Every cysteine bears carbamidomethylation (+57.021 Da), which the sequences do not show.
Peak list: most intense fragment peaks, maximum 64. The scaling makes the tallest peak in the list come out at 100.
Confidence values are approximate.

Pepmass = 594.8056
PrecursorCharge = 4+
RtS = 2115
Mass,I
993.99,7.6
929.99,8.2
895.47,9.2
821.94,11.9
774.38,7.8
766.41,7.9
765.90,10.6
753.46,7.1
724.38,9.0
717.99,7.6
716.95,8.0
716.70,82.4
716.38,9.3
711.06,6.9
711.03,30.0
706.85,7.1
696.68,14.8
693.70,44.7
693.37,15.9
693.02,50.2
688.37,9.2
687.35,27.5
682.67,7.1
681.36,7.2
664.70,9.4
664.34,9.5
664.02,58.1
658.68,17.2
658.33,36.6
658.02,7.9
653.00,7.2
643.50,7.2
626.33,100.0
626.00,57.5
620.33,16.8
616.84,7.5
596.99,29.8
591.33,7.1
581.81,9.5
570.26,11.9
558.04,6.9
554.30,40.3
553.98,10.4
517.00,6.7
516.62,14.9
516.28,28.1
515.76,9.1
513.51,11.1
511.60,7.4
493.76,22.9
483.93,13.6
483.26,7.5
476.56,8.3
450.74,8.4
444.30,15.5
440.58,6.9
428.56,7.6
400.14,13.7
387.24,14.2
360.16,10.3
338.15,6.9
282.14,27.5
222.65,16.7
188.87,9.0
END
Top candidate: EVASNSELVQSSRSEVTELRR [0.99]
Elemental formula: C96H166N32O38 | Calculated monoisotopic mass: 2375.2041 Da | Protein: Keratin, type I cytoskeletal 16 (KRT16, P08779) | Position in protein: 318-338 | Organism: Homo sapiens | Precursor neutral mass: 2375.193 Da
Peak identities: 444.30 [y3], 222.65 [y3²⁺], 387.24 [y6²⁺], 616.84 [y10²⁺], 440.58 [y11³⁺], 724.38 [y12²⁺], 483.26 [y12³⁺], 516.28 [y13³⁺], 553.98 [y14³⁺], 596.99 [y15³⁺], 626.00 [y16³⁺], 664.02 [y17³⁺], 693.02 [y18³⁺], 716.70 [y19³⁺], 821.94 [y14-NH3²⁺], 929.99 [y16-NH3²⁺], 282.14 [b3-H2O], 570.26 [b6-H2O], 626.33 [y16³⁺ M+1]

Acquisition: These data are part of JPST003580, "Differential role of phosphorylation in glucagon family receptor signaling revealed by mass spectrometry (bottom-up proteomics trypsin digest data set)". Species of origin: Homo sapiens. The sample: strain: FreeStyle 293-F; material: cells; treatment: glucagon (1-29); dose: 1 µM; time: 10 min. Proteins were subjected to digestion with trypsin.